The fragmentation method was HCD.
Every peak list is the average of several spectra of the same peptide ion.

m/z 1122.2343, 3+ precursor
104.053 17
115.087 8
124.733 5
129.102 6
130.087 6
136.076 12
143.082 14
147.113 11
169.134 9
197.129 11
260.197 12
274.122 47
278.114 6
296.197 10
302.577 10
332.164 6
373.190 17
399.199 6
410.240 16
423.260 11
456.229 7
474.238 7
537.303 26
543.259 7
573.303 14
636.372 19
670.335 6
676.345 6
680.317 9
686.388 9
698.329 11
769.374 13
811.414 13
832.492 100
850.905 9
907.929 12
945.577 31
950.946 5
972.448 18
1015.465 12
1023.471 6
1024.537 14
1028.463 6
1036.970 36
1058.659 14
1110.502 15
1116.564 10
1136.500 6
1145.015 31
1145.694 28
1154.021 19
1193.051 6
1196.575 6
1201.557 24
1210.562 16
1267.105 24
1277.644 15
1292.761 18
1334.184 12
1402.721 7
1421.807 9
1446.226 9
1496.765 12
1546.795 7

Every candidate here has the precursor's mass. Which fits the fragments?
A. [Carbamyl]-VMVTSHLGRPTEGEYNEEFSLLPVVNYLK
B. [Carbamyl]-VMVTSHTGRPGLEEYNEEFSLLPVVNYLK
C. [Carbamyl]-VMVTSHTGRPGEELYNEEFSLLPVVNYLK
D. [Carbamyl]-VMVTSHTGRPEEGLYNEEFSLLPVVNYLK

[Carbamyl]-VMVTSHLGRPTEGEYNEEFSLLPVVNYLK, labeled A. Matched ions (b and y): 33 for A, 29 for B, 29 for C and 29 for D.

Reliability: secure
Peaks accounted for: 147.113 y1, 260.197 y2, 423.260 y3, 537.303 y4, 636.372 y5, 832.492 y7, 945.577 y8, 1058.659 y9, 1145.694 y10, 1292.761 y11, 1421.807 y12, 1277.644 y22^2+, 1334.184 y23^2+, 1402.721 y24^2+, 1446.226 y25^2+, 1496.765 y26^2+, 143.082 b1, 274.122 b2, 373.190 b3, 474.238 b4, 698.329 b6, 811.414 b7, 1024.537 b9, 676.345 b12^2+, 769.374 b14^2+, 850.905 b15^2+, 907.929 b16^2+, 972.448 b17^2+, 1036.970 b18^2+, 1110.502 b19^2+, 1154.021 b20^2+, 1210.562 b21^2+, 1267.105 b22^2+, 129.102 y1-18, 130.087 y1-17, 456.229 b4-18, 543.259 b5-18, 680.317 b6-18, 1028.463 b18-17^2+, 1145.015 b20-18^2+, 1201.557 b21-18^2+, 115.087 a1, 670.335 a6, 1116.564 prec-17^3+, 169.134 int PV-28, 197.129 int PV, 278.114 int YN, 296.197 int PVV, 332.164 int MVT, 410.240 int PVVN, 573.303 int PVVNY, 686.388 int PVVNYL, 104.053 imm. M, 136.076 imm. Y